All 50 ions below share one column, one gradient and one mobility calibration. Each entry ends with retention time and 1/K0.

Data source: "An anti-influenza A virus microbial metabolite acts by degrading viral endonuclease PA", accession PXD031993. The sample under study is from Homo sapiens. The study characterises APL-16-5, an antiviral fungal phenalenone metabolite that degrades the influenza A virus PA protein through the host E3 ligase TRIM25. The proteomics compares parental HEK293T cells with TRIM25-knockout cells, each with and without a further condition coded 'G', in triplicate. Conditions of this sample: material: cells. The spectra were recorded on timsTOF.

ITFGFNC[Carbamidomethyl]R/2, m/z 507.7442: 41.9 min, 1/K0 0.855
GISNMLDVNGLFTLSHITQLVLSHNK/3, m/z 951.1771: 89.4 min, 1/K0 1.197
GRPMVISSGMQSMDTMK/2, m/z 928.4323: 36.8 min, 1/K0 1.158
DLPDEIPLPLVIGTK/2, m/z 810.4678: 84.8 min, 1/K0 1.056
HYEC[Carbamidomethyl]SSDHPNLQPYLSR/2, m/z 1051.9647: 27.3 min, 1/K0 1.234
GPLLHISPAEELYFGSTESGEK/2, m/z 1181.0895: 62.3 min, 1/K0 1.293
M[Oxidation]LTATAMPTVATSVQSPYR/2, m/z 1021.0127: 50.4 min, 1/K0 1.204
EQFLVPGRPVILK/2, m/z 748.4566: 51.6 min, 1/K0 1.054
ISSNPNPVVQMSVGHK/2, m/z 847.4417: 29.4 min, 1/K0 1.093
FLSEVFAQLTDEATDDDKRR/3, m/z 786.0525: 68.3 min, 1/K0 0.998
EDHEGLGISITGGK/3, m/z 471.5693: 31.9 min, 1/K0 0.767
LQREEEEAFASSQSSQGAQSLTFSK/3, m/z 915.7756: 36.8 min, 1/K0 1.002
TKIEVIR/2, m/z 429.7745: 14.0 min, 1/K0 0.812
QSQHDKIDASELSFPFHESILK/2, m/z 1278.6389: 56.4 min, 1/K0 1.326
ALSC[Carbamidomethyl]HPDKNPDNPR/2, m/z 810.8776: 7.0 min, 1/K0 1.047
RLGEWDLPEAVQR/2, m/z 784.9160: 47.9 min, 1/K0 1.049
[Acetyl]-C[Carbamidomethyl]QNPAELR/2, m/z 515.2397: 10.1 min, 1/K0 0.870
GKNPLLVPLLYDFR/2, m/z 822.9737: 78.7 min, 1/K0 1.093
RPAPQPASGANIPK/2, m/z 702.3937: 11.4 min, 1/K0 0.989
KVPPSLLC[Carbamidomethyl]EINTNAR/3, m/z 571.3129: 42.0 min, 1/K0 0.832
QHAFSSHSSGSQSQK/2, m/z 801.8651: 4.1 min, 1/K0 1.015
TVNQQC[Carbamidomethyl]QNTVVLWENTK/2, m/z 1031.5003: 43.3 min, 1/K0 1.181
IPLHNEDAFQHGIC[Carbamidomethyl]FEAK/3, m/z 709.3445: 41.3 min, 1/K0 0.970
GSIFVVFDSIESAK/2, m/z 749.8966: 79.6 min, 1/K0 1.070
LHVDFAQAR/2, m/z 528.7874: 24.8 min, 1/K0 0.872
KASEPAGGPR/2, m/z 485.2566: 6.4 min, 1/K0 0.836
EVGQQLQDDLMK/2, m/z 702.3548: 40.4 min, 1/K0 1.013
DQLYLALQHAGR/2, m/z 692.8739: 40.9 min, 1/K0 1.014
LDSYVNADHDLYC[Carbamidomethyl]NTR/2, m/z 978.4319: 30.5 min, 1/K0 1.179
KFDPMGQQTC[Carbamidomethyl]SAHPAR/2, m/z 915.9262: 12.5 min, 1/K0 1.105
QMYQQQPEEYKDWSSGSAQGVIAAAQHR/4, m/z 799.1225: 43.8 min, 1/K0 1.019
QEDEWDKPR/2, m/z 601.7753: 9.8 min, 1/K0 0.947
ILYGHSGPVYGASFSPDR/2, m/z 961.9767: 39.3 min, 1/K0 1.167
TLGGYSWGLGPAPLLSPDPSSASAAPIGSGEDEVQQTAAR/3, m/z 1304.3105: 80.4 min, 1/K0 1.173
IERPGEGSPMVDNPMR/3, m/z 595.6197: 28.3 min, 1/K0 0.792
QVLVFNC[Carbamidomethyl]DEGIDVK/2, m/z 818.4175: 53.6 min, 1/K0 1.085
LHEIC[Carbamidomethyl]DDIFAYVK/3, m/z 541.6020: 61.4 min, 1/K0 0.837
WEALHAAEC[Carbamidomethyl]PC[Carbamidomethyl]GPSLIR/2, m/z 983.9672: 46.2 min, 1/K0 1.170
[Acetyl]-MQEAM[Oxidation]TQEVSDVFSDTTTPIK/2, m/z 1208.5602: 55.1 min, 1/K0 1.307
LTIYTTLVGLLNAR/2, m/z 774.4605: 87.8 min, 1/K0 1.088
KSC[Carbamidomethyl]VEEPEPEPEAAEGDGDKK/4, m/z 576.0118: 10.3 min, 1/K0 0.857
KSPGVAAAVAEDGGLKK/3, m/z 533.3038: 16.8 min, 1/K0 0.887
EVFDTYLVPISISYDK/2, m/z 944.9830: 79.8 min, 1/K0 1.143
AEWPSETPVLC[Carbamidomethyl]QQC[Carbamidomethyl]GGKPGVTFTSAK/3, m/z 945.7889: 50.2 min, 1/K0 1.029
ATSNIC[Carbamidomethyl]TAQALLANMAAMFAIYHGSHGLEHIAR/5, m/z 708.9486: 85.0 min, 1/K0 0.974
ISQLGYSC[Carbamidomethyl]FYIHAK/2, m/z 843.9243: 45.6 min, 1/K0 1.162
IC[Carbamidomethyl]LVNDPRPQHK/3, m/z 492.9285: 15.2 min, 1/K0 0.825
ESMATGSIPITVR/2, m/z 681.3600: 43.9 min, 1/K0 0.982
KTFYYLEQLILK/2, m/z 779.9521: 70.5 min, 1/K0 1.114
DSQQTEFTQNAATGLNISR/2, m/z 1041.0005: 43.0 min, 1/K0 1.174